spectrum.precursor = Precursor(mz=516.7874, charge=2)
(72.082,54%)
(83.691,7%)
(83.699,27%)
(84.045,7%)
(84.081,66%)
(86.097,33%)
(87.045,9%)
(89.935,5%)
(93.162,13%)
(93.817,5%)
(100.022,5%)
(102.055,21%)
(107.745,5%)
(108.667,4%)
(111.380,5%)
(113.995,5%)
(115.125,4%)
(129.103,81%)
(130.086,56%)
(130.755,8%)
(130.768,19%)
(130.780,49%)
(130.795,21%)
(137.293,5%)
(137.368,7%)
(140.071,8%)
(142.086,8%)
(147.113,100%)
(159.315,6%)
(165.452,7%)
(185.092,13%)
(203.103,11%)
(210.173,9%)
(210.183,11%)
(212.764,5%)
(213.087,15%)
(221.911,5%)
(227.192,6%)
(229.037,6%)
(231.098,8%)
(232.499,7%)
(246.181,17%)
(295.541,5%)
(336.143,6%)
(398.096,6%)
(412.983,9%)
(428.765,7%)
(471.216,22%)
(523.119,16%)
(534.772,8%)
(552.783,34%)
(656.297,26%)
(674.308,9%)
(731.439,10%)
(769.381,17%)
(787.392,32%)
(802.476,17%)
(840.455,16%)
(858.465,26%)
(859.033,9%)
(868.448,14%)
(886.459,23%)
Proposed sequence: ETASRELVK (99%)
PTMs: none; Formula: C43H77N13O16; Matched intensity: 60%; Backbone bonds with an ion: 5 of 8; Protein's organism: Homo sapiens; Stretches of unproven order: E1-T2, S4-E6
Matched peaks: 147.113 is y1 | 129.103 is y1-H2O | 84.081 is imm. K-NH3 | 130.086 is y1-NH3 | 72.082 is imm. V | 86.097 is imm. L/I | 787.392 is b7 | 656.297 is b6-H2O | 858.465 is a8 | 886.459 is b8 | 102.055 is a1 | 802.476 is y7 | 769.381 is b7-H2O | 246.181 is y2 | 213.087 is b2-H2O | 868.448 is b8-H2O | 203.103 is a2 | 731.439 is y6 | 674.308 is b6 | 231.098 is b2 | 84.045 is imm. E-H2O

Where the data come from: This sample is of Homo sapiens origin. The analysis was done without digesting the sample with a protease. For these measurements the instrument was Q Exactive HF.